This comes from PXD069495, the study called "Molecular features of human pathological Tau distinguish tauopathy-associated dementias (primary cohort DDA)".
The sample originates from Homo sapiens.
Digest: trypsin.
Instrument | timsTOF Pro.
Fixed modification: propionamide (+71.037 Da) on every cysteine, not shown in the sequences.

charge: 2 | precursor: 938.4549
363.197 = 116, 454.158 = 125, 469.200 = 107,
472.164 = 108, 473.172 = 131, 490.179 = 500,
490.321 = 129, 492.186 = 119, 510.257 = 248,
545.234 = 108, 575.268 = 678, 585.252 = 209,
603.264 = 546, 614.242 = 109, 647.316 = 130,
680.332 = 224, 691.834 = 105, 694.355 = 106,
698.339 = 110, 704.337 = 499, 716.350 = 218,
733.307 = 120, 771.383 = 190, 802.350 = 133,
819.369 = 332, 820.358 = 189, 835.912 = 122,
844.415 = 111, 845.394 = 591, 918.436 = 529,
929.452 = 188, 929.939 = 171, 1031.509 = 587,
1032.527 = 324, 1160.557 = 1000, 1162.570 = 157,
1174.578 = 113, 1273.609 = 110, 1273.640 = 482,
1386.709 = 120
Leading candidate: STEGDILELVDGHFDTK (confidence 99%)
Calculated monoisotopic mass: 1874.8898 Da | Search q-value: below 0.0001 | Protein: Enolase-phosphatase E1 (ENOPH1, Q9UHY7) | Position in protein: 167-183 | Species: Homo sapiens | Neutral mass: 1874.895 Da | Specificity: one end was not made by the enzyme
Fragment annotation: 510.26 is y4; 647.32 is y5; 704.34 is y6; 819.37 is y7; 918.44 is y8; 1031.51 is y9; 1160.56 is y10; 1273.64 is y11; 844.42 is y15++; 490.18 is b5; 603.26 is b6; 716.35 is b7; 845.39 is b8; 802.35 is y7-NH3; 771.38 is y14-NH3++; 835.91 is y15-NH3++; 472.16 is b5-H2O; 585.25 is b6-H2O; 698.34 is b7-H2O; 575.27 is a6; 929.45 is prec-H2O++; 929.94 is prec-NH3++